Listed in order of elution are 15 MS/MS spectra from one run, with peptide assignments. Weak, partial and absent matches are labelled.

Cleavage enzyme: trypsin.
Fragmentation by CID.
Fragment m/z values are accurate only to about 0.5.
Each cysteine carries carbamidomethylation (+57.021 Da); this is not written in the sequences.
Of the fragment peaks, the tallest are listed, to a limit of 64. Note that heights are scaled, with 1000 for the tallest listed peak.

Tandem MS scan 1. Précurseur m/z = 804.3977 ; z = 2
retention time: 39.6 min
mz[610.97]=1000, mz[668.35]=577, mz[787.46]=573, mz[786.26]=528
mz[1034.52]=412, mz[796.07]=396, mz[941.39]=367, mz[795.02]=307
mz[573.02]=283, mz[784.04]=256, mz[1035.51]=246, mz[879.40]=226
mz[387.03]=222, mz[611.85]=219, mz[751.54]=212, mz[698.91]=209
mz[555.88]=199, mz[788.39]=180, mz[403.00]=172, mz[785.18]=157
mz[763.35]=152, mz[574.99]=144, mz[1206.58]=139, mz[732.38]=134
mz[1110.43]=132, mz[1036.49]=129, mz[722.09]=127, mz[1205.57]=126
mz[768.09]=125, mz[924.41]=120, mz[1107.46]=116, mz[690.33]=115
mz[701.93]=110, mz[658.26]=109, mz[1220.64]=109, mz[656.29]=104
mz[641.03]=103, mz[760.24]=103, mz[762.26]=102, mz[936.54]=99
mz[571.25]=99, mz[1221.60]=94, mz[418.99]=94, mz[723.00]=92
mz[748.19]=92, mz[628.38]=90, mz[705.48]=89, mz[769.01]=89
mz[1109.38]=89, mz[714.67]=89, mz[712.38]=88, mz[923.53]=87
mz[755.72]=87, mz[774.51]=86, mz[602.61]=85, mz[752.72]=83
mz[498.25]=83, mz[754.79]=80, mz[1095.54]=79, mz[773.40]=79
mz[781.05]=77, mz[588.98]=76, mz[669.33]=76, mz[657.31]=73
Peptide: GFAHVEFATTEAAQK picked at isotope +1
Confidence: long shot, 30%
Peak assignments:
m/z 588.98: y(11)-H2O++
m/z 701.93: y(13)++
m/z 748.19: y(7)+
m/z 795.02: prec-H2O++
m/z 1095.54: y(10)+

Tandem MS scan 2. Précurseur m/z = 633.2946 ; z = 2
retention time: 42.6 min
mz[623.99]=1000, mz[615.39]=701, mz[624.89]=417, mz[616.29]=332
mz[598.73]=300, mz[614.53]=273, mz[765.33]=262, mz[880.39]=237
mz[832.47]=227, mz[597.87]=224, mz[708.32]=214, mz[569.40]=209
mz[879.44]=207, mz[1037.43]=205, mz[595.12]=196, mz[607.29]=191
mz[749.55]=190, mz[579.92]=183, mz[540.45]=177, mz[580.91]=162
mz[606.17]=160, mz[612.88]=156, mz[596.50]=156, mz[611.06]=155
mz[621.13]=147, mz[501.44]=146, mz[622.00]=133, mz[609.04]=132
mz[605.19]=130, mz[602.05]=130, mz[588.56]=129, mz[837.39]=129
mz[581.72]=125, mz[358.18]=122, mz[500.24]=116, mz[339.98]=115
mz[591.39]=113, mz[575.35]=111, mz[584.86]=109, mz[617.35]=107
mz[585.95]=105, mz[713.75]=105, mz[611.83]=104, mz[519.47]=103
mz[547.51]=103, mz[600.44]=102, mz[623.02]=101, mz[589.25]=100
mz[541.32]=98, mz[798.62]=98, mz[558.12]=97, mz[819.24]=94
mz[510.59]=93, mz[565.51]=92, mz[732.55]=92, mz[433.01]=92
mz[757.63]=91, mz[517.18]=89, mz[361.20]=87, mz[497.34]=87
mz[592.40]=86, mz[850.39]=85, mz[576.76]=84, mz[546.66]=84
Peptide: GDNVNGDAFDLK picked at isotope +1
Confidence: toss-up, 60%
Peak assignments:
m/z 358.18: a(4)+ or y(3)-NH3+
m/z 500.24: b(5)+
m/z 623.99: prec-H2O++
m/z 708.32: y(6)+
m/z 765.33: y(7)+
m/z 879.44: y(8)+

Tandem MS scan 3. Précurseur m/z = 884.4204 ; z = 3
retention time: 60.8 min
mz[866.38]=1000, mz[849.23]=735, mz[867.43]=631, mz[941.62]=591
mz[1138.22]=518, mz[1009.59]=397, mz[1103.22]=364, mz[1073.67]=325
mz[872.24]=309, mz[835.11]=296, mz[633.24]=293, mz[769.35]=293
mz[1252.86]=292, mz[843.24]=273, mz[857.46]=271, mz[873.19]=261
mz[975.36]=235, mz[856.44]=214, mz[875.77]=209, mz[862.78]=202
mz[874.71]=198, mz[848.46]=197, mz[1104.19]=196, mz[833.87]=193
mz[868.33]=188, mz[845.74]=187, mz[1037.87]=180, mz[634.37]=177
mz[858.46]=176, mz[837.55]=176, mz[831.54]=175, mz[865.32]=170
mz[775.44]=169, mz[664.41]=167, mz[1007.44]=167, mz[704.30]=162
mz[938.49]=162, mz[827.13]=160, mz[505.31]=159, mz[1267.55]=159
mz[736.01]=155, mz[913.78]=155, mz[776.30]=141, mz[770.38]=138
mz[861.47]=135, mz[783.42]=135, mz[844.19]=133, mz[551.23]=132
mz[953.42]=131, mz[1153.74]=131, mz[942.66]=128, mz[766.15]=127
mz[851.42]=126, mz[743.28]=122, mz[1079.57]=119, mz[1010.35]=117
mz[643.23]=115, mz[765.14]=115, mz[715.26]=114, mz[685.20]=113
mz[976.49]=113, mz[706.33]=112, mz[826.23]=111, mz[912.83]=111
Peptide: KEENQSPAYALSEIDEAAAGAETQK picked at isotope +1
Confidence: likely, 80%
Peak assignments:
m/z 505.31: y(4)+
m/z 633.24: y(6)+
m/z 704.30: y(7)+
m/z 775.44: y(8)+
m/z 866.38: b(8)-H2O+
m/z 867.43: b(8)-H2O+ isotope
m/z 938.49: b(17)++
m/z 975.36: y(10)+
m/z 976.49: y(10)+ isotope
m/z 1009.59: b(19)++
m/z 1073.67: b(21)++
m/z 1138.22: b(22)++
m/z 1252.86: b(24)++ or y(24)-H2O++

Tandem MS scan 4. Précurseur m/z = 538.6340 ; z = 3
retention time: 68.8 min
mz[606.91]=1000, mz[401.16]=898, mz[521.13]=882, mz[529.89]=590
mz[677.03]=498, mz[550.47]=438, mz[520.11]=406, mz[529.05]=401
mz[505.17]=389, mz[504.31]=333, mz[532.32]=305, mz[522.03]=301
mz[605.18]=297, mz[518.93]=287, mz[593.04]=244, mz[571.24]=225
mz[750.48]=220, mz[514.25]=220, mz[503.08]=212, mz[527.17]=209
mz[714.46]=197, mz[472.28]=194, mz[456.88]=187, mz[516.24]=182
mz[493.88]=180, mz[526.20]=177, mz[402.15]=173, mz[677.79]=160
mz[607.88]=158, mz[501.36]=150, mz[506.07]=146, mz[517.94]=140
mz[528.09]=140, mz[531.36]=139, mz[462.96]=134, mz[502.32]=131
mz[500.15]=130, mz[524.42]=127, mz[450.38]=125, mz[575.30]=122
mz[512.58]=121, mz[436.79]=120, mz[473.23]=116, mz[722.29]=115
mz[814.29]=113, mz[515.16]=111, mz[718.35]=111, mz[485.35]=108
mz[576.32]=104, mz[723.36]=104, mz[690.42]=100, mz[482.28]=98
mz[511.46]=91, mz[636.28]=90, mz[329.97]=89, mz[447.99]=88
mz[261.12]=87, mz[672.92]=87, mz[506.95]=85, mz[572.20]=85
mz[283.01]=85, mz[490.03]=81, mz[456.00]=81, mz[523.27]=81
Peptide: IFGSHFPLSLLPER picked at isotope +1
Confidence: near certain, 99%
Molecular formula: C77H117N19O19 | Share of listed intensity explained: 32% | Residues the ladder does not order: G3-F6, P7-L8, P12-R14
Peak assignments:
m/z 261.12: b(2)+
m/z 401.16: y(3)+
m/z 402.15: y(3)+ isotope
m/z 450.38: b(8)++
m/z 462.96: y(8)++
m/z 493.88: b(9)++
m/z 514.25: y(4)+
m/z 532.32: prec-H2O+++
m/z 550.47: b(10)++
m/z 606.91: b(11)++
m/z 677.03: y(12)++
m/z 714.46: y(6)+
m/z 750.48: y(13)++

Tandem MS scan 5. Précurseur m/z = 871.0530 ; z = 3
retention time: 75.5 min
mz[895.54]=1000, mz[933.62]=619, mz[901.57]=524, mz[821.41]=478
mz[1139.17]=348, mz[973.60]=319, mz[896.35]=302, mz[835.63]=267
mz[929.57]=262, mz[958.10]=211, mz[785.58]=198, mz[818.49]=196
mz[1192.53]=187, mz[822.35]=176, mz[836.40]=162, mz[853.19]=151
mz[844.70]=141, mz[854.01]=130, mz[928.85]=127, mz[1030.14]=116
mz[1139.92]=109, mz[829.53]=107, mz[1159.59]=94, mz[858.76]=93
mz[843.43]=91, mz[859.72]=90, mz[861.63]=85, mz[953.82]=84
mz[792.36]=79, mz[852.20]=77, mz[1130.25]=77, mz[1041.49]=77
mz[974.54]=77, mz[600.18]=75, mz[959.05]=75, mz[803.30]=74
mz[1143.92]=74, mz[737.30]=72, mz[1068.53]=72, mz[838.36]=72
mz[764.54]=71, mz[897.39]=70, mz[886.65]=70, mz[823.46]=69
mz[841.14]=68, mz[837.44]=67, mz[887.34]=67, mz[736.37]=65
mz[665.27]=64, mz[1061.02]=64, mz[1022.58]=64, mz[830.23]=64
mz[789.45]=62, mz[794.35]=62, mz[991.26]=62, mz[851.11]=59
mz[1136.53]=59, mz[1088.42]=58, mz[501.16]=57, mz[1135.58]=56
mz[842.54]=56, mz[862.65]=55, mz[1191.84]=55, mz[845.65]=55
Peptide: YCDILGVGYGDNLDCYNQRPFA picked at isotope +1
Confidence: toss-up, 60%
Peak assignments:
m/z 665.27: b(5)+
m/z 785.58: y(13)++
m/z 821.41: b(7)+
m/z 822.35: b(7)+ isotope
m/z 895.54: y(7)+ or y(15)++
m/z 973.60: y(17)++
m/z 1030.14: y(18)++
m/z 1041.49: b(9)+
m/z 1061.02: b(18)++
m/z 1139.17: b(19)++

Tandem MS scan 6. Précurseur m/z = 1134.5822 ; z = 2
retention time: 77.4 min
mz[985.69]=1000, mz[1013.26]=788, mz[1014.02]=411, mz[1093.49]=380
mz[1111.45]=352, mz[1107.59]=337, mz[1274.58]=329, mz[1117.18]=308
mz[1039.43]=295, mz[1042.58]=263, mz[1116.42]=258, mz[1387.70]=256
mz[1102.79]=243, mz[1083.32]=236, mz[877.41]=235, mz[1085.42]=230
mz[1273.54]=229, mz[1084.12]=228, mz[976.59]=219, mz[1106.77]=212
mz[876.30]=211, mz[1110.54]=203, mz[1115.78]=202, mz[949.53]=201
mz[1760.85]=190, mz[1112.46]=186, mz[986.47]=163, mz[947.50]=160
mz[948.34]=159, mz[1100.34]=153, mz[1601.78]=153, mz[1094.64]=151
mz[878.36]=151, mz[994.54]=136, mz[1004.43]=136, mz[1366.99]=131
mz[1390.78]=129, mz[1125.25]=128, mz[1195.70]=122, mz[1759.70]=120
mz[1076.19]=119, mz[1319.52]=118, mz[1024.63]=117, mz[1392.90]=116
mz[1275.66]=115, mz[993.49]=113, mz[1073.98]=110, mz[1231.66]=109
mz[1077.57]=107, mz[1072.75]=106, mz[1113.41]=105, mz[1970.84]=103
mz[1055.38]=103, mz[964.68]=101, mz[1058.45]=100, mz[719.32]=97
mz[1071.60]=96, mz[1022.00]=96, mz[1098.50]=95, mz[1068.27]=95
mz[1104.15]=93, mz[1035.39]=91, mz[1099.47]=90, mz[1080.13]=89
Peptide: SPLPIGTDVIYYAGTGN[Deamidated]VLCR picked at isotope +1
Confidence: toss-up, 60%
Peak assignments:
m/z 719.32: y(6)+
m/z 877.41: y(8)+
m/z 878.36: y(8)+ isotope
m/z 985.69: y(18)++
m/z 993.49: b(10)+
m/z 1111.45: y(10)+
m/z 1112.46: y(10)+ isotope
m/z 1125.25: prec-H2O++
m/z 1274.58: y(11)+
m/z 1275.66: y(11)+ isotope
m/z 1319.52: b(12)+
m/z 1387.70: y(12)+
m/z 1390.78: b(13)+
m/z 1601.78: y(14)+
m/z 1759.70: y(16)+

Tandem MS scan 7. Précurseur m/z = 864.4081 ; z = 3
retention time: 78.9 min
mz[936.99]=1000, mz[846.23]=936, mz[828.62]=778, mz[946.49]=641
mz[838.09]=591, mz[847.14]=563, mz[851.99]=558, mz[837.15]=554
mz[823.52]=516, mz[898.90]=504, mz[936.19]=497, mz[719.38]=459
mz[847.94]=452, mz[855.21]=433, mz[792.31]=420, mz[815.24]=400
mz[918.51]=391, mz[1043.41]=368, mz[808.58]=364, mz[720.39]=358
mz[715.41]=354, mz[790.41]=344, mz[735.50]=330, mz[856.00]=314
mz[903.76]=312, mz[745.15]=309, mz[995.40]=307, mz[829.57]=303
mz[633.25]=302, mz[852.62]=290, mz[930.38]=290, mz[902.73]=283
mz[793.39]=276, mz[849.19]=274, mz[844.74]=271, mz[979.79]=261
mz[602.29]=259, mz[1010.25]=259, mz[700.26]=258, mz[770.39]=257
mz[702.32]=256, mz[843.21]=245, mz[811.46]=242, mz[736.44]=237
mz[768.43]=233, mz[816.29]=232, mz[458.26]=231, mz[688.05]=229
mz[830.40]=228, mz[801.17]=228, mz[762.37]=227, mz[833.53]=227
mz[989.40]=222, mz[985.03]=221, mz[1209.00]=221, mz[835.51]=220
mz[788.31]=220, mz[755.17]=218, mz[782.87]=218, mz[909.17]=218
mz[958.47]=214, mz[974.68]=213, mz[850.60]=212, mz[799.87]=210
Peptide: VGMPNGECNEQANSLAQAFNGLLR picked at isotope +1
Confidence: toss-up, 60%
Alternatives: VGMPN[Deamidated]GECNEQANSLAQAFNGLLR, long shot, 25%
The extra dalton could be deamidation or an isotope peak.
Peak assignments under the best match:
m/z 458.26: y(4)+
m/z 688.05: y(13)++
m/z 702.32: y(6)-NH3+
m/z 719.38: y(6)+
m/z 745.15: b(14)++
m/z 790.41: y(7)+
m/z 801.17: b(15)++
m/z 837.15: b(16)++
m/z 918.51: y(8)+
m/z 936.19: b(18)++
m/z 989.40: y(9)+
m/z 1010.25: b(19)++

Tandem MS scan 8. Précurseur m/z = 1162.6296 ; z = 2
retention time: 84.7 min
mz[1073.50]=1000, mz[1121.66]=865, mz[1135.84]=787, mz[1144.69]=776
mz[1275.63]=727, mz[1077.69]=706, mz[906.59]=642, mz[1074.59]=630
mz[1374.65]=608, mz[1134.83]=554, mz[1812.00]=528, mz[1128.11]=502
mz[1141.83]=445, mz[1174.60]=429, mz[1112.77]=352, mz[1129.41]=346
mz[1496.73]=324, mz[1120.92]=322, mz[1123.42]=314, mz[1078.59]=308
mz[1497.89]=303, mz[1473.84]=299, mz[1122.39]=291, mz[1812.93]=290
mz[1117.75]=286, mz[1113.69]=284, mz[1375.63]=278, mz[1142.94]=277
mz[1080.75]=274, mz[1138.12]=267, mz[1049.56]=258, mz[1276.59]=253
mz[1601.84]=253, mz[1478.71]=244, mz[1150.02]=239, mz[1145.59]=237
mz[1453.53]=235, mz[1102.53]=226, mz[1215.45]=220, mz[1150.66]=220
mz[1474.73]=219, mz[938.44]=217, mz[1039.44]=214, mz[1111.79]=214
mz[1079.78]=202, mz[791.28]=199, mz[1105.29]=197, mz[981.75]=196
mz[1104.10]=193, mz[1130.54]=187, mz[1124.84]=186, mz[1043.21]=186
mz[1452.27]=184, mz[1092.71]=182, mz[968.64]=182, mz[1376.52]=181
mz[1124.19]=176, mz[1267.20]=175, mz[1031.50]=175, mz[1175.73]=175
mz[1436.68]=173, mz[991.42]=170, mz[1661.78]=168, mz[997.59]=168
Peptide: GIGN[Deamidated]GLPLGAVVTTPEIASVMAQK
Confidence: very likely, 85%
Molecular formula: C102H174N26O33S | Share of listed intensity explained: 38% | Residues the ladder does not order: G1-I2, G3-L6, P7-L8, G9-A10, P15-A18, S19-K24
Peak assignments:
m/z 906.59: y(18)++
m/z 1031.50: b(12)-H2O+
m/z 1049.56: b(12)+
m/z 1073.50: y(10)+
m/z 1074.59: y(10)+ isotope
m/z 1077.69: y(22)++
m/z 1150.66: b(13)+
m/z 1174.60: y(11)+
m/z 1175.73: y(11)+ isotope
m/z 1275.63: y(12)+
m/z 1276.59: y(12)+ isotope
m/z 1374.65: y(13)+
m/z 1375.63: y(13)+ isotope
m/z 1473.84: y(14)+
m/z 1474.73: y(14)+ isotope
m/z 1601.84: y(16)+
m/z 1661.78: b(18)+
m/z 1812.00: y(18)+
m/z 1812.93: y(18)+ isotope

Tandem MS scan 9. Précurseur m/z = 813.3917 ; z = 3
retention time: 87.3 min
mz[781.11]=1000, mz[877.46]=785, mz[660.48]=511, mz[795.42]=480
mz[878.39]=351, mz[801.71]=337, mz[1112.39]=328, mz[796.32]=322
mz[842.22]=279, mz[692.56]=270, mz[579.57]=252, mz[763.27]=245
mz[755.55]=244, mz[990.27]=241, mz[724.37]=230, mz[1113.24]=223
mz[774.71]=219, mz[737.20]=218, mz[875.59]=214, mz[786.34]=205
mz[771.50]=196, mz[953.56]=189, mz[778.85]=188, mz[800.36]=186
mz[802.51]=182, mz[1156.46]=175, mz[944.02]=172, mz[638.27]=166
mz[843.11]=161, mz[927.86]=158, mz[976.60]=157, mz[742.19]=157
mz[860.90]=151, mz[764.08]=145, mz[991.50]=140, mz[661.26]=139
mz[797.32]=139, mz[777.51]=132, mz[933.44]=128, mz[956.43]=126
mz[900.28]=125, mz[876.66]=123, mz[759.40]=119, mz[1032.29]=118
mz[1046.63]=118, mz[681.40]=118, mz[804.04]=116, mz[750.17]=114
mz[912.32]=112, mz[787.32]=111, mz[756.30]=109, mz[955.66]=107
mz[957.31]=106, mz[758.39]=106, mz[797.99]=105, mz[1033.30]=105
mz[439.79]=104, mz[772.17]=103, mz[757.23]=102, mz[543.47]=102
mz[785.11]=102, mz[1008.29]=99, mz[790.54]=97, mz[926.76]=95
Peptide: DPICEDIIEAYQIPVNSFADK picked at isotope +1
Confidence: very likely, 90%
Molecular formula: C108H165N25O37S | Share of listed intensity explained: 28% | Residues the ladder does not order: D1-C4, E5-I7, E9-A10, P14-V15, N16-K21
Peak assignments:
m/z 660.48: b(11)++
m/z 681.40: y(6)+
m/z 724.37: b(12)++
m/z 781.11: b(13)++
m/z 797.99: y(14)++
m/z 877.46: y(8)+
m/z 878.39: y(8)+ isotope
m/z 956.43: b(8)+
m/z 976.60: y(17)++
m/z 1156.46: b(10)+

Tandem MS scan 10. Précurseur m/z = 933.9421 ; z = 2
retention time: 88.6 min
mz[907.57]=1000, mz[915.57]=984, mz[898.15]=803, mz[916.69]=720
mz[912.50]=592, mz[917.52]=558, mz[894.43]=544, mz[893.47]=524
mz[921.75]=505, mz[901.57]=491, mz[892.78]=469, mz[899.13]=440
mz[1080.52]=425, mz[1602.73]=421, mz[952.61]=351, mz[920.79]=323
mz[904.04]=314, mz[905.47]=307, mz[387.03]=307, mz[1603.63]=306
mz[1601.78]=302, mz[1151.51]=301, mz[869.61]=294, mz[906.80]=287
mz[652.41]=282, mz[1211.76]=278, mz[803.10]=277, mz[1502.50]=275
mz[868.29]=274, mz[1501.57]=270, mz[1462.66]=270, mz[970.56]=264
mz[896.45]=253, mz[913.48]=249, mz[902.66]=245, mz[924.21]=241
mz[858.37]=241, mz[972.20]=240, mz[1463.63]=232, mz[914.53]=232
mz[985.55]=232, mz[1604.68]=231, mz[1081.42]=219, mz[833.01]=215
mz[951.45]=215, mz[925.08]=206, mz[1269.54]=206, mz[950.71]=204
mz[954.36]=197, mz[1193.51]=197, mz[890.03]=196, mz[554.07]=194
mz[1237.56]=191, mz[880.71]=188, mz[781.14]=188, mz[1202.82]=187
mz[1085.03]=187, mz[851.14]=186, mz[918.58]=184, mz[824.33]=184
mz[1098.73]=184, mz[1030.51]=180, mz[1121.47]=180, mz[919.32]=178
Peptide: NDCDPALAILMEYVNK picked at isotope +1
Confidence: toss-up, 40%
Peak assignments:
m/z 652.41: y(5)+
m/z 896.45: y(7)+
m/z 970.56: b(9)+
m/z 1080.52: y(9)+
m/z 1081.42: y(9)+ isotope
m/z 1193.51: y(10)+

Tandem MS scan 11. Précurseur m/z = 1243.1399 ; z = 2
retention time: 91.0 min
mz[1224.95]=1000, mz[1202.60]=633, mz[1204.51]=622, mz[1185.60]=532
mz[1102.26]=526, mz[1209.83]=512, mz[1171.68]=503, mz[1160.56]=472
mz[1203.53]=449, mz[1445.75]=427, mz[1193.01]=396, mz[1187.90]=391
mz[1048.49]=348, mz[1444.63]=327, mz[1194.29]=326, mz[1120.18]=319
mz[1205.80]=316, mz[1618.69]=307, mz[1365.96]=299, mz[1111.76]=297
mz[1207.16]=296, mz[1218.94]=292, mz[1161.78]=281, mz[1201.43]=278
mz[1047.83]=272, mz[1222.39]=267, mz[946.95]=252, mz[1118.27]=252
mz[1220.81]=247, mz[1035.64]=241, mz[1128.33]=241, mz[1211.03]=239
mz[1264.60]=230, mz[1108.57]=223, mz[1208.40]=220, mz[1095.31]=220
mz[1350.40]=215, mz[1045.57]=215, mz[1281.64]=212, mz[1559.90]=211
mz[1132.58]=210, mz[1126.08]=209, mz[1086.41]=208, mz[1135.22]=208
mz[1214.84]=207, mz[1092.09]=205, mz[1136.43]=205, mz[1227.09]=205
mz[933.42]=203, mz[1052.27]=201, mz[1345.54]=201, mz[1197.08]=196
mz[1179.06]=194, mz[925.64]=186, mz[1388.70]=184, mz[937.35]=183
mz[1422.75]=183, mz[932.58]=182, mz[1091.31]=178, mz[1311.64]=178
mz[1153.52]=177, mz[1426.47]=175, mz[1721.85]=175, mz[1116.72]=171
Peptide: LVGYNTDYIGAISAIEDGIGGLGSK picked at isotope +2
Confidence: toss-up, 50%
Alternatives: LVGYN[Deamidated]TDYIGAISAIEDGIGGLGSK picked at isotope +1, long shot, 10%
The extra dalton could be deamidation or an isotope peak.
Peak assignments under the best match:
m/z 932.58: y(10)+
m/z 1045.57: y(11)+
m/z 1116.72: y(12)+
m/z 1185.60: y(24)++
m/z 1444.63: y(16)+

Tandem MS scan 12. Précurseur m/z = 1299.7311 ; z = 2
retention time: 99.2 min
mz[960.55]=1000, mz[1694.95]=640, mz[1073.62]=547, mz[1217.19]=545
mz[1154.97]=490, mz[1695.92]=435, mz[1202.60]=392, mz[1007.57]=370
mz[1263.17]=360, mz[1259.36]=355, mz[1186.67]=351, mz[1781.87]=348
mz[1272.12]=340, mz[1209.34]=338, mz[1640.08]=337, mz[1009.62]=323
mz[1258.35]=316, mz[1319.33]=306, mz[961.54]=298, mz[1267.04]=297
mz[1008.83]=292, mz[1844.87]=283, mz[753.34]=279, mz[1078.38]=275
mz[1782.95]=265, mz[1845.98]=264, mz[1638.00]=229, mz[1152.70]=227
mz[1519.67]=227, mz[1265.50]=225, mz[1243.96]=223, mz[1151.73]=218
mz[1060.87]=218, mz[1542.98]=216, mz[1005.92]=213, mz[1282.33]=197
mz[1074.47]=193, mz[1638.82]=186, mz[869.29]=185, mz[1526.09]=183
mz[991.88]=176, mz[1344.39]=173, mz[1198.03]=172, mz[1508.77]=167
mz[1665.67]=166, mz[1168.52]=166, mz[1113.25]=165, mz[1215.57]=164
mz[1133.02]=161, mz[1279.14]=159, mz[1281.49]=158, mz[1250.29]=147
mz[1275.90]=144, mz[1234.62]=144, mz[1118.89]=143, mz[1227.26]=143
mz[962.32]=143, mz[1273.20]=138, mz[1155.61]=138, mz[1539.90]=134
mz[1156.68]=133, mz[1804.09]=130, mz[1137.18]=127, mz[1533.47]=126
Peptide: NVFN[Deamidated]DLLSPGQLLIIPQNYVVLK
Confidence: long shot, 20%
Alternatives: N[Deamidated]VFNDLLSPGQLLIIPQNYVVLK, long shot, 10%; NVFNDLLSPGQ[Deamidated]LLIIPQNYVVLK, long shot, 10%; N[Deamidated]VFNDLISPGQLLIIPQNYVVLK, long shot, 5%
Peak assignments under the best match:
m/z 960.55: y(8)+
m/z 961.54: y(8)+ isotope
m/z 1073.62: y(9)+
m/z 1074.47: y(9)+ isotope
m/z 1168.52: b(11)-H2O+
m/z 1186.67: y(10)+
m/z 1508.77: b(14)-NH3+
m/z 1694.95: y(15)+
m/z 1695.92: y(15)+ isotope
m/z 1781.87: y(16)+
m/z 1782.95: y(16)+ isotope

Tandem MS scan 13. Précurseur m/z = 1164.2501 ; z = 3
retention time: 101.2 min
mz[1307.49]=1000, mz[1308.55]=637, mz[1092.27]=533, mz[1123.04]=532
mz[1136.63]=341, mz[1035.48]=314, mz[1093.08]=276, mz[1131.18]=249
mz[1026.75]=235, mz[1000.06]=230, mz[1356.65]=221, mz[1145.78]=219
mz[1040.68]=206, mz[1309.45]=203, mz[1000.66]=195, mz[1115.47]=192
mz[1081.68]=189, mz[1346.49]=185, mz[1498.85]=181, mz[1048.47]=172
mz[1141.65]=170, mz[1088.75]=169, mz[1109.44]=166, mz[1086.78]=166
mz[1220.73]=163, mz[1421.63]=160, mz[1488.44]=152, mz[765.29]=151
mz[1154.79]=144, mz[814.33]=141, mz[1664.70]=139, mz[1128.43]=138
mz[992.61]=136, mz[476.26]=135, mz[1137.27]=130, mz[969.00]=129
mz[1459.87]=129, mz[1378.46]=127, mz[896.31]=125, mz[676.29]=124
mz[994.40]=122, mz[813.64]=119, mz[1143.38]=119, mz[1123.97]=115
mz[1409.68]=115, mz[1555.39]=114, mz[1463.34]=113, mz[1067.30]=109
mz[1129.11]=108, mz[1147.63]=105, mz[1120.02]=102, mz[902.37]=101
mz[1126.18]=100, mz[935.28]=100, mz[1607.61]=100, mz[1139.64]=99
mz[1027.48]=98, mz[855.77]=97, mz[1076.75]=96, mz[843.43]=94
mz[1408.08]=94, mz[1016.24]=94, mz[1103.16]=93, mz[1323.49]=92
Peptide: VLMGPPGLDYISLGLVDEEAIPEYELTVEDGR picked at isotope +1
Confidence: toss-up, 60%
Peak assignments:
m/z 476.26: y(4)+
m/z 676.29: y(6)+
m/z 765.29: b(8)+
m/z 813.64: b(16)++
m/z 1000.06: b(19)++
m/z 1035.48: b(20)++
m/z 1081.68: y(9)+
m/z 1092.27: b(21)++
m/z 1307.49: y(11)+
m/z 1308.55: y(11)+ isotope
m/z 1356.65: b(13)+
m/z 1408.08: b(26)++
m/z 1498.85: b(28)-H2O++ or a(15)+

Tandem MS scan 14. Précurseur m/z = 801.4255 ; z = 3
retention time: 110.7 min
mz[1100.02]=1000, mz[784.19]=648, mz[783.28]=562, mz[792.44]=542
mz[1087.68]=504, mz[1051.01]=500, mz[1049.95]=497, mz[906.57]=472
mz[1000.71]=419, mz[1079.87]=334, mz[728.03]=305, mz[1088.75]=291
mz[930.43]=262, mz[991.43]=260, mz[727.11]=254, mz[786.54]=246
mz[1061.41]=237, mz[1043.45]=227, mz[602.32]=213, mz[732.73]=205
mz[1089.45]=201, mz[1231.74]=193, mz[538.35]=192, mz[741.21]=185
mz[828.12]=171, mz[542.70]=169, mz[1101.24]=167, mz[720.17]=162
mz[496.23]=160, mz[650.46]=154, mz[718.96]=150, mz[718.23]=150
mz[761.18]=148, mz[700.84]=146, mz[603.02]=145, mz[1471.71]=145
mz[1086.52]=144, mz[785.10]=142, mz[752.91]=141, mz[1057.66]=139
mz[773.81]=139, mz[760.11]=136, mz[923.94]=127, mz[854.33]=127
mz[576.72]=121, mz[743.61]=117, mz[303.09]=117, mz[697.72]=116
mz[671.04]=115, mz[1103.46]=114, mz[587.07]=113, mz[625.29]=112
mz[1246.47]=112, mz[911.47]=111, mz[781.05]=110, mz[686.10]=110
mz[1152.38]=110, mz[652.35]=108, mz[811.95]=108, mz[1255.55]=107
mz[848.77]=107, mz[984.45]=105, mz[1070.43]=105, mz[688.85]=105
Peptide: NIWADDLAASLSTLQSLEAVVGK picked at isotope +1
Confidence: very likely, 90%
Molecular formula: C106H173N27O36 | Share of listed intensity explained: 30% | Residues the ladder does not order: N1-I2, W3-L7, A8-L11, S12-T13, Q15-L17, E18-A19, G22-K23
Peak assignments:
m/z 303.09: y(3)+
m/z 576.72: b(11)-H2O++
m/z 602.32: y(6)+
m/z 828.12: b(7)+
m/z 930.43: y(9)+
m/z 991.43: b(19)-H2O++
m/z 1000.71: b(19)++
m/z 1043.45: y(10)+
m/z 1049.95: b(20)++
m/z 1087.68: y(21)++
m/z 1100.02: b(21)++
m/z 1231.74: y(12)+
m/z 1471.71: b(14)+

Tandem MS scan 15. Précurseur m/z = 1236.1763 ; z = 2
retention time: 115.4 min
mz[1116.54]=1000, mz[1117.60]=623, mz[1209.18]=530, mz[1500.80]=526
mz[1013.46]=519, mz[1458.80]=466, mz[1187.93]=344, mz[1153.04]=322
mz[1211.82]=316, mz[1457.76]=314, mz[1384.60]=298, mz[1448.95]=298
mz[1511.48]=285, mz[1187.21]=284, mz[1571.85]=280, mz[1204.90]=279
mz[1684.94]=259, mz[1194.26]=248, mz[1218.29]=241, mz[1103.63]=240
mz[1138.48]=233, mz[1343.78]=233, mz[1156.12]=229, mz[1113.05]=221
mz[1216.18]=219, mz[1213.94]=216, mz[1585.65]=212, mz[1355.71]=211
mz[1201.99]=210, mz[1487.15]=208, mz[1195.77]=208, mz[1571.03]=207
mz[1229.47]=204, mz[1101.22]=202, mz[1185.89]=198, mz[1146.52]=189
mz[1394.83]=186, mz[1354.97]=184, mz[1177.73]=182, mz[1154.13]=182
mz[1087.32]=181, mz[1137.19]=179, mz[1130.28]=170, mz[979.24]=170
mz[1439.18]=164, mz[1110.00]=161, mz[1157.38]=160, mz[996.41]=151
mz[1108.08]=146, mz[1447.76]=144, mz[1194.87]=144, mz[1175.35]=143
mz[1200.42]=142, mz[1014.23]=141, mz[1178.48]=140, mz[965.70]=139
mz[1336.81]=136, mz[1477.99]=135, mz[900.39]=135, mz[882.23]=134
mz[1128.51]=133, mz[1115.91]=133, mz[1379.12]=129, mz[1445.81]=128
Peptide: LEAEDTQLIDLIPLLEFVATAR picked at isotope +1
Confidence: toss-up, 45%
Peak assignments:
m/z 882.23: b(8)-H2O+
m/z 900.39: b(8)+
m/z 996.41: b(9)-NH3+
m/z 1013.46: b(9)+
m/z 1116.54: y(10)+
m/z 1117.60: y(10)+ isotope
m/z 1128.51: b(10)+
m/z 1229.47: y(11)+
m/z 1457.76: y(13)+
m/z 1571.03: y(14)+